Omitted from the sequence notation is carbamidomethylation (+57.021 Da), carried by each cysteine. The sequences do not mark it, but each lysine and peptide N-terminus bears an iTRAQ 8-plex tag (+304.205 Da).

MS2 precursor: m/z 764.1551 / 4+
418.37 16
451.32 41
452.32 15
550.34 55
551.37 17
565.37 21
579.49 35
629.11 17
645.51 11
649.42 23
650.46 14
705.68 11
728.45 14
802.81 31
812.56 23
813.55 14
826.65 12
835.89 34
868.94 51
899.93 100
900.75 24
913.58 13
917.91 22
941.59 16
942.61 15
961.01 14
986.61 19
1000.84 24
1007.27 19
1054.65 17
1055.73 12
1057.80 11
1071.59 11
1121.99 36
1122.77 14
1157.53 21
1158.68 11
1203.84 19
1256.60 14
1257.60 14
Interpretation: LM(ox)YGQEDVPKDVLEYVVFER, confident, 99%
Formula: C125[13C]14H217N31[15N]2O41S
Precursor error: -4.2 ppm
Backbone bonds with an ion: 12 of 19
From protein: Large ribosomal subunit protein mL45 (Mrpl45, A0A8I5ZTB9)
Location: 219-238
Order not fixed by the main ion series: G4-Q5, E6-D7, P9-V12, F18-R20
Matched peaks: 418.37 (b1), 451.32 (y3), 452.32 (y3 iso1), 550.34 (y4), 551.37 (y4 iso1), 565.37 (b2), 579.49 (b7²⁺), 649.42 (y5), 728.45 (b3), 812.56 (y6), 813.55 (y6 iso1), 899.93 (y12²⁺), 913.58 (b5), 941.59 (y7), 1000.84 (b12²⁺), 1054.65 (y8), 1055.73 (y8 iso1), 1121.99 (b14²⁺), 1157.53 (b7), 1158.68 (b7 iso1), 1256.60 (b8)

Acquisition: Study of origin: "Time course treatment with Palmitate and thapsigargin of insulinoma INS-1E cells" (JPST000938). The sample was sourced from Rattus rattus. Sample details: material: INS-1E insulinoma cells; strain: INS-1E. Proteins were cut into peptides with trypsin. Instrument: LTQ Orbitrap Velos (fragmentation by CID). Fragments were measured at unit resolution, so match them within 0.5 m/z.